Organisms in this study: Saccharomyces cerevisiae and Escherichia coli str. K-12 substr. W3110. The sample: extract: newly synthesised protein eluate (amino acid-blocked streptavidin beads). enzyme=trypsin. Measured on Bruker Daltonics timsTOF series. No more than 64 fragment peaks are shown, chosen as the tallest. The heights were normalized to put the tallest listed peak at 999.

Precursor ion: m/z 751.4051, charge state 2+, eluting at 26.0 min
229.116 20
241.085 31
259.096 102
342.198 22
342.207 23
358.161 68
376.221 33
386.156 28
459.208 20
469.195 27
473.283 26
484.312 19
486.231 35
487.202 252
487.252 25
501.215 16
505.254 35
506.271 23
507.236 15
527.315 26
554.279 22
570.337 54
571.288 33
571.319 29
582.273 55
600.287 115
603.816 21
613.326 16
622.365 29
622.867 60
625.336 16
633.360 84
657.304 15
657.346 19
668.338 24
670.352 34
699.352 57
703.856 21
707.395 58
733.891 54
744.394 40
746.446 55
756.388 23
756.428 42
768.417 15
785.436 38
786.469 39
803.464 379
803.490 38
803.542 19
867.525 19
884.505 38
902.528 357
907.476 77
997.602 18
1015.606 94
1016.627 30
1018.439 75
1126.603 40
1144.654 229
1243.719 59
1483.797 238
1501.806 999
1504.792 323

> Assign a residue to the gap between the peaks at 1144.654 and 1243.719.
Between the peaks lies a gap of 99.065, matching valine (V), for which the residue mass is 99.068.

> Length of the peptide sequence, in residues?
The peptide has 13 residues.

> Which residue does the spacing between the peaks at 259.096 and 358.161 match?
A gap of 99.065 fits valine (V), residue mass 99.068.

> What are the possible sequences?
EEVEIVGIKETQK
How sure: secure, 99%

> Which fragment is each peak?
b2-H2O: 241.085
b2: 259.096
b3: 358.161
y3: 376.221
a4: 459.208
b4-H2O: 469.195
b4: 487.202
y4-H2O: 487.252
y4: 505.254
b5-H2O: 582.273
b5: 600.287
y11^2: 622.365
y5: 633.360
b6: 699.352
y6: 746.446
b7: 756.388
y7-H2O: 785.436
y7: 803.464
y8-H2O: 884.505
y8: 902.528
y9-H2O: 997.602
y9: 1015.606
b10: 1126.603
y10: 1144.654
y11: 1243.719
p: 1501.806

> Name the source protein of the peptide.
Elongation factor Tu (tufA, P0A6N3, Escherichia coli), residues 241 to 253.

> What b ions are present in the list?
b2, b3, b4, b5, b6, b7 and b10.